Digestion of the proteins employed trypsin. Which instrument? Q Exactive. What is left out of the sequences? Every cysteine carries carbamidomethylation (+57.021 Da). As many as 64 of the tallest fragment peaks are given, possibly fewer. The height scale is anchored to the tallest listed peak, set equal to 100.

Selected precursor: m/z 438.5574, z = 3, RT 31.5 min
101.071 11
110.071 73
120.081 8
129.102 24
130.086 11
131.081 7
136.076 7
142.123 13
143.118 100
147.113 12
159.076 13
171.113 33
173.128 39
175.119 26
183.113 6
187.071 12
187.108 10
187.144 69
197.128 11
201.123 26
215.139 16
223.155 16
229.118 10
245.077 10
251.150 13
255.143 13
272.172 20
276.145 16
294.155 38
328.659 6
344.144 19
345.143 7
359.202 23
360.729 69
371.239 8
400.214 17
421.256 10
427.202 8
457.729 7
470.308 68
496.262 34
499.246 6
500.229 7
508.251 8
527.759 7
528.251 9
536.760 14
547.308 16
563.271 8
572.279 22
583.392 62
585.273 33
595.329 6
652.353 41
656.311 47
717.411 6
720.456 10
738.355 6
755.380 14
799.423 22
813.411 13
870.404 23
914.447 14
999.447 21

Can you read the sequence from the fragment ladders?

Precursor record: m/z 438.5574 | charge 3+ | neutral mass 1312.650 Da.

y ladder, starting at 19.018 for water plus a proton, read from the C-terminus:
y1 175.119: +156.101 = R
y2 272.172: +97.053 = P
y3 359.202: +87.030 = S
y4 496.262: +137.060 = H
y5 595.329: +99.067 = V
y6 652.353: +57.024 = G
y7 799.423: +147.070 = F
y8 914.447: +115.024 = D
From the last y ion to the whole peptide (MH+): 399.21 = a stretch of undetermined residues

b series | from N-terminus | start H+ (1.007):
b2 171.113: +170.106 = a gap that could be A + V, or G + L/I
b? 400.214: +229.101 = a gap that could be Q + T

The steps fix (170.106 Da)(229.101 Da)DFGVHSPR, where a mass stands for residues that they leave open.

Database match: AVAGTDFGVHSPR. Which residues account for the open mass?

- AV: calculated 170.106, observed 170.106
- AGT: calculated 229.106, observed 229.101
The whole peptide comes to 1312.652 Da, against 1312.650 measured.

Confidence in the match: 0.99
Interpreted peaks:
m/z 175.119: y1
m/z 272.172: y2
m/z 359.202: y3
m/z 496.262: y4
m/z 595.329: y5
m/z 652.353: y6
m/z 799.423: y7
m/z 914.447: y8
m/z 457.729: y8++
m/z 508.251: y9++
m/z 536.760: y10++
m/z 572.279: y11++
m/z 171.113: b2
m/z 400.214: b5
m/z 255.143: y2-NH3
m/z 499.246: y9-H2O++
m/z 527.759: y10-H2O++
m/z 528.251: y10-NH3++
m/z 563.271: y11-H2O++
m/z 143.118: a2
m/z 294.155: internal-GVH
m/z 345.143: internal-AGTD
m/z 110.071: imm(H)
m/z 120.081: imm(F)